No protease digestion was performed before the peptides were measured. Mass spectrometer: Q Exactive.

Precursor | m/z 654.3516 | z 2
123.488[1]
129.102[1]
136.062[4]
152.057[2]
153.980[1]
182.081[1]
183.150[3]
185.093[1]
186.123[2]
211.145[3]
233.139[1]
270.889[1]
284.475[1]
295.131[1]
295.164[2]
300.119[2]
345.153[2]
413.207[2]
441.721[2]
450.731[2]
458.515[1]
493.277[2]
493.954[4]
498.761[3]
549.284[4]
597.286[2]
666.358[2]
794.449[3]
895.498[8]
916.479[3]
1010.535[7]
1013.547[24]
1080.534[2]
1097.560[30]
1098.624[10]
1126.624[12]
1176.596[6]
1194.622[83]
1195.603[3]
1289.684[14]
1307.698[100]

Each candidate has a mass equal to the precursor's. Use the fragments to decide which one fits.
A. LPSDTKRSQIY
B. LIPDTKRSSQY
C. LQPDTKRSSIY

A fits best.

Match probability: 0.99
Matched peaks:
182.081  y1+
183.150  a2+
185.093  int. PS
211.145  b2+
295.164  y2+
300.119  int. PSD
413.207  b4+
498.761  b9-NH3++
549.284  y9++
666.358  y5+
794.449  y6+
895.498  y7+
1010.535  y8+
1013.547  b9+
1080.534  y9-NH3+
1097.560  y9+
1098.624  a10+
1126.624  b10+
1176.596  y10-H2O+
1194.622  y10+
1307.698  precursor+